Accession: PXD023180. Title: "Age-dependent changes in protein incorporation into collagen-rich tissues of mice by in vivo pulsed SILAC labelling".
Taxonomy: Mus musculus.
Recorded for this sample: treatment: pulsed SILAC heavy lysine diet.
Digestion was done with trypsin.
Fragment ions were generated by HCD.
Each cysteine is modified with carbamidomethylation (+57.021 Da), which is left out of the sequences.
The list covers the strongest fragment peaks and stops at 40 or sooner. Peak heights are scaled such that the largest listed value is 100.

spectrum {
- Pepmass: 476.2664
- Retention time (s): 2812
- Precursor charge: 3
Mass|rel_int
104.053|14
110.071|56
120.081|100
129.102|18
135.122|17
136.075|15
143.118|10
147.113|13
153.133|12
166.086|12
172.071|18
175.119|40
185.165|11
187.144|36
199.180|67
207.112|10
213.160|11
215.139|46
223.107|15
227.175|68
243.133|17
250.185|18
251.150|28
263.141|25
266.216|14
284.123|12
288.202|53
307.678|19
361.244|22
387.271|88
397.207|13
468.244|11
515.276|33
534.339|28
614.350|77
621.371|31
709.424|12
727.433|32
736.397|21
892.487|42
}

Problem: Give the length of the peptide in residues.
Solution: The peptide is 13 residues long.

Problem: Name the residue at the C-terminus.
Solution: That is arginine (R).

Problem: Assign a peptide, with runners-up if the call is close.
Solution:
  NGILHGVDSFVIR | 0.99

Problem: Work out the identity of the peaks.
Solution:
| m/z | ion |
|---|---|
| 175.119 | y1 |
| 288.202 | y2 |
| 387.271 | y3 |
| 534.339 | y4 |
| 621.371 | y5 |
| 736.397 | y6 |
| 892.487 | y8 |
| 515.276 | y9²⁺ |
| 172.071 | b2 |
| 185.165 | internal VI-CO |
| 199.180 | internal IL-CO |
| 213.160 | internal VI |
| 227.175 | internal IL |
| 251.150 | internal LH |
| 110.071 | imm. H |
| 120.081 | imm. F |